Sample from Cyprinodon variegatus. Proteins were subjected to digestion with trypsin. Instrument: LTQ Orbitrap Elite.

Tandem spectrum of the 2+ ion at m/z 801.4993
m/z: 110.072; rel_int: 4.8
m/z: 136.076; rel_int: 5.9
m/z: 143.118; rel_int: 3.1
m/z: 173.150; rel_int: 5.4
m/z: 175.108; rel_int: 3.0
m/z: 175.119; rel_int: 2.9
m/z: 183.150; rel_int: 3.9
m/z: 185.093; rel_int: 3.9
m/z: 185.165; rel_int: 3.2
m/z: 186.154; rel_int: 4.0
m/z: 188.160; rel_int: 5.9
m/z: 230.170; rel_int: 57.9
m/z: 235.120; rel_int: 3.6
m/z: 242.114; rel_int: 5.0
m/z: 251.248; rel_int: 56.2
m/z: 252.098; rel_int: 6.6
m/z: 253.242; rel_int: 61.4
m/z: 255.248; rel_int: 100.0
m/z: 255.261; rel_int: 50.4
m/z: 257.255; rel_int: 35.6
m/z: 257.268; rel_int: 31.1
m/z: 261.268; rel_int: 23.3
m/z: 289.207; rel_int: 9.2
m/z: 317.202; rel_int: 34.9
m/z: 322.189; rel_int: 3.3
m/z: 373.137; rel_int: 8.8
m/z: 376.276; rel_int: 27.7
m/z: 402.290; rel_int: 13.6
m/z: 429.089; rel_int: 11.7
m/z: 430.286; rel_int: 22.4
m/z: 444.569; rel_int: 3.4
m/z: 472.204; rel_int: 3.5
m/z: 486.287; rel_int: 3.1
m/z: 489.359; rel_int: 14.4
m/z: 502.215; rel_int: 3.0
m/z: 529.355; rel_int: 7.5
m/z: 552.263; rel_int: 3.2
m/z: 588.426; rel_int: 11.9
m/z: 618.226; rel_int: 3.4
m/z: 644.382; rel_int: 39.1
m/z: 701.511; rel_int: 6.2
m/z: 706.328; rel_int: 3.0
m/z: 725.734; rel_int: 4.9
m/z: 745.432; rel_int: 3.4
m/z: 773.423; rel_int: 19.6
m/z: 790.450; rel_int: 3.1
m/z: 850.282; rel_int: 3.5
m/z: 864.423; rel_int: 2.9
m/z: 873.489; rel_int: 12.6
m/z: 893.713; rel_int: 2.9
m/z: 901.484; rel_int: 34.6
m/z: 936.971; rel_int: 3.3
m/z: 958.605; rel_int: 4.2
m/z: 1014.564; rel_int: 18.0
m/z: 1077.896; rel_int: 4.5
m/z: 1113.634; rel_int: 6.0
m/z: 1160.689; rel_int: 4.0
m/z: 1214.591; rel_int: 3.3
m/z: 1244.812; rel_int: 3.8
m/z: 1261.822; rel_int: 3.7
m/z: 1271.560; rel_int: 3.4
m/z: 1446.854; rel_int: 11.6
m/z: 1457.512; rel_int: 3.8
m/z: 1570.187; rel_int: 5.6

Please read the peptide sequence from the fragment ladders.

Taking the precursor at m/z 801.4993 with its charge of 2+, we get a neutral mass of 1600.984 Da.

y series (read from the C-terminus; start 19.018, water plus a proton):
y1 376.276: +357.258 = K(+229.16)
y2 489.359: +113.083 = L/I
y3 588.426: +99.067 = V
y4 701.511: +113.085 = L/I
y6 958.605: +257.094 = a gap that fits C(+57.02) + P, or E + Q (order open)
Whole peptide (MH+) minus the last y ion: 643.39 = a gap, left open

From a start of one proton (1.007), the b ions read from the N-terminal end:
b1 317.202: +316.195 = S with the terminal +229.16
b2 430.286: +113.084 = L/I
b3 529.355: +99.069 = V
b4 644.382: +115.027 = D
b5 773.423: +129.041 = E
b6 901.484: +128.061 = Q
b7 1014.564: +113.080 = L/I
b8 1113.634: +99.070 = V
How far from the last b ion to MH+ minus water? 470.35 = a gap that fits K(+229.16) + L/I (order open)

Matched to (tmt)-SIVDEQLVLK(tmt), 1600.981 Da calc. The mass differences alone cannot distinguish L from I.

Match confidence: 99%
Peak assignments: 376.276 = y1, 489.359 = y2, 588.426 = y3, 701.511 = y4, 958.605 = y6, 317.202 = b1, 430.286 = b2, 529.355 = b3, 644.382 = b4, 773.423 = b5, 901.484 = b6, 1014.564 = b7, 1113.634 = b8, 289.207 = a1, 402.290 = a2, 745.432 = a5, 873.489 = a6, 373.137 = DEQ internal, 472.204 = VDEQ internal, 230.170 = whole tag